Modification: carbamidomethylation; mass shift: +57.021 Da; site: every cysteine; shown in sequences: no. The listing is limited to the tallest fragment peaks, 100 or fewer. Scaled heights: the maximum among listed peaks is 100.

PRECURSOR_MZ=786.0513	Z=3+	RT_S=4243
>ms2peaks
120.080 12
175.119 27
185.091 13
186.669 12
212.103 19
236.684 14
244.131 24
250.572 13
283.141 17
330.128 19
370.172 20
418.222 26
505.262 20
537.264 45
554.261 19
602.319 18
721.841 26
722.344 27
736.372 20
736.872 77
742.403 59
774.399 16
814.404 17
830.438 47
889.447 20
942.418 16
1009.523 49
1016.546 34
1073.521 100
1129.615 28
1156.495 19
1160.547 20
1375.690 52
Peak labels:
* 175.12 = y1
* 212.10 = int GPG
* 244.13 = b3
* 283.14 = int PNA
* 370.17 = int SPNA
* 418.22 = y3
* 537.26 = y10++
* 554.26 = int PSPNAS
* 602.32 = b7
* 721.84 = y14++
* 722.34 = y14++ isotope
* 742.40 = y7
* 889.45 = y8
* 1009.52 = y10-CH4SO
* 1073.52 = y10
* 1160.55 = y11
Proposed peptide: SGVASSLQPSPNASPSM[Oxidation]GPGIWGR - strong, 90%
Modifications: oxidation on M17
Elemental formula: C100H158N30O34S
Calculated mass: 2355.1277 Da
Precursor error: +1.8 ppm
Bond coverage: 9 of 23
Protein's organism: Toxoplasma gondii
Observed mass: 2355.132 Da

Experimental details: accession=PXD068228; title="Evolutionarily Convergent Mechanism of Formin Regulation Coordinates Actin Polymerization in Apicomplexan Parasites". Source species: Toxoplasma gondii ME49. Recorded for this sample: strain: ME49; extract: in-gel tryptic digest. The digesting enzyme was trypsin. Instrument: Orbitrap Eclipse.